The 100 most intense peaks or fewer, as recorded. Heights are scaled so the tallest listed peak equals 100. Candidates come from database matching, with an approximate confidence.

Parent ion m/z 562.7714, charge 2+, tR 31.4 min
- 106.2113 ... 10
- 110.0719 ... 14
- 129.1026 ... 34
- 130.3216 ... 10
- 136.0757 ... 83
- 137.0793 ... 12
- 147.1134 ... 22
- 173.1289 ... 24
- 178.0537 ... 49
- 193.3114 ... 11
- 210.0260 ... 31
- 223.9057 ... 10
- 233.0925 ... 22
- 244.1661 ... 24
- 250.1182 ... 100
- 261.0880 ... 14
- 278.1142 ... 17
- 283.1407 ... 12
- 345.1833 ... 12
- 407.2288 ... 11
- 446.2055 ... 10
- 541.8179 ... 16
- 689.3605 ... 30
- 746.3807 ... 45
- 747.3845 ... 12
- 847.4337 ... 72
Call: NYTGPGQYPK
Posterior probability: 0.99
Mods: none
Elemental formula: C51H73N13O16
Theoretical neutral mass: 1123.5298 Da
Precursor error: -1.4 ppm
Intensity explained: 72%
Bond coverage: 6 of 9
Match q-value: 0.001
Fragment annotation: y1-H2O at 129.10 | Imm-Y at 136.08 | Imm-Y M+1 at 137.08 | y1 at 147.11 | y2 at 244.17 | a2 at 250.12 | b2-NH3 at 261.09 | b2 at 278.11 | internal PGQ at 283.14 | y6++ at 345.18 | y3 at 407.23 | internal PGQY at 446.21 | y6 at 689.36 | y7 at 746.38 | y7 M+1 at 747.38 | y8 at 847.43

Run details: Digestion protease: trypsin. Instrument used: Q Exactive. Fragmentation used: HCD.